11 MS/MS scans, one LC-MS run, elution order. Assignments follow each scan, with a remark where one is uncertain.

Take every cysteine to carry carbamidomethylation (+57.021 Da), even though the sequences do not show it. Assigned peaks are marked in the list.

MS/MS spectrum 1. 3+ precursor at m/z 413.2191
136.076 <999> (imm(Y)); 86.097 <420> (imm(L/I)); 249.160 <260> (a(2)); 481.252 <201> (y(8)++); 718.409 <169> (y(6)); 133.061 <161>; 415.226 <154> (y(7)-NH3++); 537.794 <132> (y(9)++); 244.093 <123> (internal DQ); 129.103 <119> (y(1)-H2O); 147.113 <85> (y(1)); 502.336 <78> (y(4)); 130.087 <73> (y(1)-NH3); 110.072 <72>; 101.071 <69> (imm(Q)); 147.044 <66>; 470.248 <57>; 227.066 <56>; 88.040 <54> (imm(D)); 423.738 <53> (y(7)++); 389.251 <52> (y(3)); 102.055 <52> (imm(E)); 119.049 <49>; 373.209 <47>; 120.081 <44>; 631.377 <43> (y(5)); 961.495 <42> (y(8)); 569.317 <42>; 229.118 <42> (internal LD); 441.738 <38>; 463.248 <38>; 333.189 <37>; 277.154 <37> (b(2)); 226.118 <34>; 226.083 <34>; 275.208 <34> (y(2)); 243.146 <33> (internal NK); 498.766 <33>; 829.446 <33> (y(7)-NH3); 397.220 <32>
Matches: {"YLDQSELNKK": 0.99}
Modifications: none
Error: +0.4 ppm

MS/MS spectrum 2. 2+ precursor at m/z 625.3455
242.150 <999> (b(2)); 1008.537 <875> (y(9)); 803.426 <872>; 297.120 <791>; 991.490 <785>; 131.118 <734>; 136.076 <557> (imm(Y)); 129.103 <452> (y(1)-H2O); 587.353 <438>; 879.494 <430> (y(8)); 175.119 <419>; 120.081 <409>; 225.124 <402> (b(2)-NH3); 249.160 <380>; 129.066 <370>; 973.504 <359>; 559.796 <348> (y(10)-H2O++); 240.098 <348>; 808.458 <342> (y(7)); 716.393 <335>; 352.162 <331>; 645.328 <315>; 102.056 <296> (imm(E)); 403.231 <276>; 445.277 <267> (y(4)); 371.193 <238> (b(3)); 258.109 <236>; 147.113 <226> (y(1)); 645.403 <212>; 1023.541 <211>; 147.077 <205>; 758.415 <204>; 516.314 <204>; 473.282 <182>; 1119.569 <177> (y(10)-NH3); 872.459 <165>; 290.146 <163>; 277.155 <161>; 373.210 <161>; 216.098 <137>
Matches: {"LQEAYSLAQVK": 0.99}
Modifications: none
Error: +4.0 ppm
Apparently also in the isolation window: EQGMSEALLDR [z=2] - 175.12 is y(1) | 258.11 is b(2) | 290.15 is y(2) | 403.23 is y(3) | 516.31 is y(4) | 587.35 is y(5) | 716.39 is y(6) | 803.43 is y(7) | 991.49 is y(9)

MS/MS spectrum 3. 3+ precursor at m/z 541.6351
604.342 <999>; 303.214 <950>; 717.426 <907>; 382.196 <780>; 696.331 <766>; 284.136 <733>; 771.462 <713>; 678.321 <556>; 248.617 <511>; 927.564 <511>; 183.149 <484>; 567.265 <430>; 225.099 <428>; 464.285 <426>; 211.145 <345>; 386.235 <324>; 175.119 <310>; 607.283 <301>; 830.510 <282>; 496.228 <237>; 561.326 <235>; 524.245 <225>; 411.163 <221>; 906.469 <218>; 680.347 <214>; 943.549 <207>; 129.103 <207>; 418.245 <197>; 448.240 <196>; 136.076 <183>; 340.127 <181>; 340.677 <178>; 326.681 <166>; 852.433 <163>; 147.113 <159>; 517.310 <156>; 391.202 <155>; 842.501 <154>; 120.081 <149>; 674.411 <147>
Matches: none found

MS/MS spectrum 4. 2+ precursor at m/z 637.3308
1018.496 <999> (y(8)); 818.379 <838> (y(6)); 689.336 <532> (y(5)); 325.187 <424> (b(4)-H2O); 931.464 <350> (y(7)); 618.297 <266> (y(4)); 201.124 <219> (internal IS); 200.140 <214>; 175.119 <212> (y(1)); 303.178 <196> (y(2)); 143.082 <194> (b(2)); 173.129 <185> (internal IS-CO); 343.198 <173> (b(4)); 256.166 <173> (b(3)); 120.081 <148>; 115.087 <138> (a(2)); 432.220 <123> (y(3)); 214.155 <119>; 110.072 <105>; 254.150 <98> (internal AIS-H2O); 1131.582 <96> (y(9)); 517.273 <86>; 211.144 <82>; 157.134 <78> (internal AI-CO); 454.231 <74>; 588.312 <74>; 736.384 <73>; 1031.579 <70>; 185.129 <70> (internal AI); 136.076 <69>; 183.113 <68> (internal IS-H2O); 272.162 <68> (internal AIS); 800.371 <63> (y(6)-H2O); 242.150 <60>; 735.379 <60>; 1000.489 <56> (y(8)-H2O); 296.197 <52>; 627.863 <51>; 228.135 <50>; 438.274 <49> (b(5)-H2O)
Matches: {"AAISIEAWEQR": 0.99}
Modifications: none
Error: +0.6 ppm

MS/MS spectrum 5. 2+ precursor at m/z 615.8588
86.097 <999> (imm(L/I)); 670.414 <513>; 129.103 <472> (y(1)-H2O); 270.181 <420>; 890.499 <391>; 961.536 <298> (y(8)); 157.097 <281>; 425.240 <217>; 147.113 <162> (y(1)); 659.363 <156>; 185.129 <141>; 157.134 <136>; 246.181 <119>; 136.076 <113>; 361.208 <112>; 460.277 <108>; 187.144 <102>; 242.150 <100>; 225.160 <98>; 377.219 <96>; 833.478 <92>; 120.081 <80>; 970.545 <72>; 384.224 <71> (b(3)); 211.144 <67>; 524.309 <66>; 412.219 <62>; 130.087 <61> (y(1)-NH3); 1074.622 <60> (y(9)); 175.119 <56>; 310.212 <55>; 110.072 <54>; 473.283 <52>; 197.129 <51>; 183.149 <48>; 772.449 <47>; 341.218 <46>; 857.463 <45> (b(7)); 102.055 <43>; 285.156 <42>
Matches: {"RINM(+15.99)AVRNIK": 0.99}
Modifications: oxidation on M4
Error: +0.3 ppm

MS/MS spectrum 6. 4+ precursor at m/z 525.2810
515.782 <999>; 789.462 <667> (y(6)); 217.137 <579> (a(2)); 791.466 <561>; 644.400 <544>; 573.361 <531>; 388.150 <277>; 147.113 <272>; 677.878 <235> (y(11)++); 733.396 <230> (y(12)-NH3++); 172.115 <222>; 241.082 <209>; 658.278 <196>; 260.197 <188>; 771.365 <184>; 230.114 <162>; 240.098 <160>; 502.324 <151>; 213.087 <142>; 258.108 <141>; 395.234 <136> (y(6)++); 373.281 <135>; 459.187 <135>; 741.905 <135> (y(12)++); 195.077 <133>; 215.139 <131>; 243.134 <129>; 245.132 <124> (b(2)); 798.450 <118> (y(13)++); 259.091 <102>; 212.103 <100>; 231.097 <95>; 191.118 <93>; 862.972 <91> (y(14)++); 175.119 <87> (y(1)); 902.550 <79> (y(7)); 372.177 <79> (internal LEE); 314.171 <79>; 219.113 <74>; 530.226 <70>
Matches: {"MLEEIQSVEHIPEFIKR": 0.99}
Modifications: none
Error: +1.0 ppm

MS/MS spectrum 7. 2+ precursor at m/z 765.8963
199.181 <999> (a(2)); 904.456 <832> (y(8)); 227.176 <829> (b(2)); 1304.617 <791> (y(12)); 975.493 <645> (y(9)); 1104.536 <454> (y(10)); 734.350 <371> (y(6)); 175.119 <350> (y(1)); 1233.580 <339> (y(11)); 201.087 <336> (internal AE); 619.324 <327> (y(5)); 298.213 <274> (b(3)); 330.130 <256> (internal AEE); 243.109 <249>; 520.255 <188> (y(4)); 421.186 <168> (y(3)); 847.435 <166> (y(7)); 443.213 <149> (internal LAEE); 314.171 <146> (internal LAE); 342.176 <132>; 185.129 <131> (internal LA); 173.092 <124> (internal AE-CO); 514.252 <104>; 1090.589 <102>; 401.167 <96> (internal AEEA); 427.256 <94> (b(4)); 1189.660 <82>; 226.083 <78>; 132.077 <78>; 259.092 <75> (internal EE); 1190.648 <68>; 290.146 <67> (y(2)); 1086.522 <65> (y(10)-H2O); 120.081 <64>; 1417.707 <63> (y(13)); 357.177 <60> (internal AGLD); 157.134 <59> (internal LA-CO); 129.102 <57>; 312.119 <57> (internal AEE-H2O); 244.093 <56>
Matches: {"ILAEEAGLDVVMDR": 0.99}
Modifications: none
Error: +1.4 ppm

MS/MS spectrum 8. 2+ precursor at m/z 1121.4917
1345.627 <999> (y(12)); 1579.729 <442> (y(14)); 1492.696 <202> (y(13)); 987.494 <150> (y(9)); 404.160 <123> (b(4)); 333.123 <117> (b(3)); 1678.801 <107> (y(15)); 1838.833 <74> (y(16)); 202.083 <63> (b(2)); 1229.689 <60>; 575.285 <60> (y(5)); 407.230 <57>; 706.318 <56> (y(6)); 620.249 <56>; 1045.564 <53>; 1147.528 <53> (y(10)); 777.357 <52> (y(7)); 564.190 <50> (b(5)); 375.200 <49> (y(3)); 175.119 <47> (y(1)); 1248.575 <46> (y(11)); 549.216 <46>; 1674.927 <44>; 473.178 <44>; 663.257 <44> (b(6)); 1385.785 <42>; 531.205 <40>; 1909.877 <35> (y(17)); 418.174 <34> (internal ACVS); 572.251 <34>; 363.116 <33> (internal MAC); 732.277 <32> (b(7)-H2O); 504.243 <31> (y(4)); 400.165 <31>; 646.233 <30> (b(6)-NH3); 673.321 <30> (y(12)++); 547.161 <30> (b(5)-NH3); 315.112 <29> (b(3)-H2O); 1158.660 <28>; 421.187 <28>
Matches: {"NSMACVSFPTCPLAMAEAER": 0.99}
Modifications: only the fixed ones
Error: +0.1 ppm
Apparently also in the isolation window: GGTFSEDYGVAISGSPLSGLTAR [z=2] - 1045.56 is y(11) | 1158.66 is y(12) | 1229.69 is y(13) | 1385.79 is y(15)

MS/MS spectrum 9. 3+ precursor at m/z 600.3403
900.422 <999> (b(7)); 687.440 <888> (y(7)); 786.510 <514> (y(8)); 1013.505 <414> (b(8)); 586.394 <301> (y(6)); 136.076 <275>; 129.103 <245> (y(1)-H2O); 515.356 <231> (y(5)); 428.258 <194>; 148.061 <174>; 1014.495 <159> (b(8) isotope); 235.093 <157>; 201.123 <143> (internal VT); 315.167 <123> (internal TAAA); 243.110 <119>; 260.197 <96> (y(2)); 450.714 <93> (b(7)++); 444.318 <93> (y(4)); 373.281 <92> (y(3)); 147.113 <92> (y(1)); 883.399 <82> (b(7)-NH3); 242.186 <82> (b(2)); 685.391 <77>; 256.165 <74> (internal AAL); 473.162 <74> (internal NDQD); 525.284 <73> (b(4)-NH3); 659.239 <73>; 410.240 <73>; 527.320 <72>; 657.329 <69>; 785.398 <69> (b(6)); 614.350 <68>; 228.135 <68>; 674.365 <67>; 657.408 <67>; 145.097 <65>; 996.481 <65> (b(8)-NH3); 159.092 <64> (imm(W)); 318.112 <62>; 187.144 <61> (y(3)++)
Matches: {"KLWNDQDIVTAAALLK": 0.99}
Modifications: none
Error: +0.1 ppm

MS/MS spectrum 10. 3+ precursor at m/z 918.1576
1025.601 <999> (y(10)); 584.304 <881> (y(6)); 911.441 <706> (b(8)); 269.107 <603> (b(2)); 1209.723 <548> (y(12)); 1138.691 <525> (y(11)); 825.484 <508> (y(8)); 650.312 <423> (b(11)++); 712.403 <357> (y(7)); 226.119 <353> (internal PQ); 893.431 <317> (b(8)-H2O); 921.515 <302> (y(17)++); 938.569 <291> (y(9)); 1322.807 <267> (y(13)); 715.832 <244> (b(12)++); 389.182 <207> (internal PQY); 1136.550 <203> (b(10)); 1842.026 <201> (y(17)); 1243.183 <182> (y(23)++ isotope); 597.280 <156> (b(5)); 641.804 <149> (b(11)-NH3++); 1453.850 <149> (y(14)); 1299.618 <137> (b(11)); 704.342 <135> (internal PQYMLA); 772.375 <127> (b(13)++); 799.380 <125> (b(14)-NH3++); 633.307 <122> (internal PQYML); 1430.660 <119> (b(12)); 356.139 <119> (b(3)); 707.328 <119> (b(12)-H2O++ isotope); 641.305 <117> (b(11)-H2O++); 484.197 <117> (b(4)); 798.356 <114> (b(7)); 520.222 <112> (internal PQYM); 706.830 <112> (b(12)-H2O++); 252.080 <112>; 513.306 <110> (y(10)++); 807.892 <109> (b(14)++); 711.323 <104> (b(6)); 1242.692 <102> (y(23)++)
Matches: {"MHSQINSLPQYMLAISIIKPGGPEK": 0.99}
Modifications: none
Error: +2.1 ppm

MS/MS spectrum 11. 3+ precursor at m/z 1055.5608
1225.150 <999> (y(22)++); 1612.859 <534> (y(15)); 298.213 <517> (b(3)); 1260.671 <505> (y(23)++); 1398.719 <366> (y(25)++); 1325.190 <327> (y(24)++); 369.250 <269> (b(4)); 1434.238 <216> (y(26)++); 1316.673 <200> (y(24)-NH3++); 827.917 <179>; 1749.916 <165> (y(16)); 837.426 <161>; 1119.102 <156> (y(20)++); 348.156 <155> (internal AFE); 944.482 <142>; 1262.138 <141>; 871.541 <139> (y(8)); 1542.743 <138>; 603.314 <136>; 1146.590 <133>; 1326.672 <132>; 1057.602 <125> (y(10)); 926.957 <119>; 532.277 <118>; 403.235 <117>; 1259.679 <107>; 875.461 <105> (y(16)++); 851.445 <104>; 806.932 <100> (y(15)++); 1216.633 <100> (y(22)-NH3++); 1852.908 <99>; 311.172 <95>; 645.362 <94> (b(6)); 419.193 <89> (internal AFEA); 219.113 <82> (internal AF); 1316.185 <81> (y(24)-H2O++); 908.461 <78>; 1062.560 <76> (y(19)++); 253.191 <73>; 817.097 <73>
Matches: {"ALLAFEAPDLNLFHPTELDADKAIELAAR": 0.90}
Modifications: none
Error: +1.6 ppm

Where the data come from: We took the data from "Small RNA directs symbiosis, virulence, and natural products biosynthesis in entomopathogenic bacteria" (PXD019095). The sample was taken from Photorhabdus laumondii. Protease used: trypsin. Mass spectrometer used: Q Exactive.